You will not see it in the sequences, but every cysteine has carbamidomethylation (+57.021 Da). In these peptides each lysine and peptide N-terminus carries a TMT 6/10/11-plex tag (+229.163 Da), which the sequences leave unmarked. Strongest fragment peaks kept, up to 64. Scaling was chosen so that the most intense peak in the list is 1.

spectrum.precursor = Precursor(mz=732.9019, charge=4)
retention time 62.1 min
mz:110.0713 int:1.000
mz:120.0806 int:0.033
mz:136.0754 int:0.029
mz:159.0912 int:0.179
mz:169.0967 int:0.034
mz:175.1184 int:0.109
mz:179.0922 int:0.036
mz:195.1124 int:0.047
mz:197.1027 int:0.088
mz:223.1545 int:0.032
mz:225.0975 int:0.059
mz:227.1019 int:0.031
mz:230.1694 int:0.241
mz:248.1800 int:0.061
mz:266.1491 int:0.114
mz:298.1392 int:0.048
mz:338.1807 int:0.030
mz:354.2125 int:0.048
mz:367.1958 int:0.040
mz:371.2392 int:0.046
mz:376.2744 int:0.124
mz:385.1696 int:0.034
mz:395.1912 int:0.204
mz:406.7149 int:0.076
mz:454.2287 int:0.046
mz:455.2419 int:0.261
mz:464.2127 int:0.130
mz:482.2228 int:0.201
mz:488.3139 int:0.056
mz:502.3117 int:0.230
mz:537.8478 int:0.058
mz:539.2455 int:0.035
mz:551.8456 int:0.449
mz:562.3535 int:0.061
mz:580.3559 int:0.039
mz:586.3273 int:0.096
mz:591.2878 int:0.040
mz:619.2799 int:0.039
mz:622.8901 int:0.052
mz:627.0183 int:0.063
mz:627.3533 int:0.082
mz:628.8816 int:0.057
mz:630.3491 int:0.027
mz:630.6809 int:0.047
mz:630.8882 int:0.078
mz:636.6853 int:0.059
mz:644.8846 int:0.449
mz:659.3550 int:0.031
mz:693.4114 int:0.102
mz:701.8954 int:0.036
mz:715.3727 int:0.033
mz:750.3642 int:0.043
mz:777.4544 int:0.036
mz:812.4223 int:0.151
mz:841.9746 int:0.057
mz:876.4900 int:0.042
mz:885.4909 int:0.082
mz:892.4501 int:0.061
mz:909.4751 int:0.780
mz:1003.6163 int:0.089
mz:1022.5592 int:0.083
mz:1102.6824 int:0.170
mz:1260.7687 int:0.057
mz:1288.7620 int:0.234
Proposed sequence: KISSEVWPPAESHLPPESQPVR [very strong]
Monoisotopic mass: 2927.5911 Da | Mass error: -4.3 ppm | Explained intensity: 82% | From protein: Hematopoietic lineage cell-specific protein (Hcls1, P49710) | Location: 297-318 | Species: Mus musculus | Observed mass: 2927.578 Da
Fragment annotation:
ion	m/z
y1	175.1184
y3	371.2392
y5	586.3273
y6	715.3727
y7	812.4223
y7(2+)	406.7149
y8	909.4751
y8(2+)	455.2419
y9	1022.5592
b5	1003.6163
b5(2+)	502.3117
b6	1102.6824
b6(2+)	551.8456
b7	1288.7620
b7(2+)	644.8846
b8(2+)	693.4114
b10(2+)	777.4544
b11(2+)	841.9746
b12(2+)	885.4909
y3-NH3	354.2125
y8-NH3	892.4501
b12-H2O(2+)	876.4900
a7	1260.7687
PA internal	169.0967
PP internal	195.1124
SH-CO internal	197.1027
SH internal	225.0975
PE internal	227.1019
PPA internal	266.1491
PAE internal	298.1392
SHL internal	338.1807
PAES internal	385.1696
PPAE internal	395.1912
PPAES internal	482.2228
PPESQ internal	539.2455
PPAESH internal	619.2799
imm(H)	110.0713
imm(W)	159.0912
whole tag	230.1694

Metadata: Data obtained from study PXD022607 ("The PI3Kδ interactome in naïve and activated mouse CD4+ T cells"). The biological material was derived from Mus musculus. Experimental condition: material: CD4+ T cell blasts; extract: streptavidin affinity purification; mixed: p110δ-AviTag vs control pull-down, unstimulated vs TCR-stimulated. Enzymatic digestion was performed using trypsin. Note that the data were acquired on Q Exactive Plus with HCD fragmentation.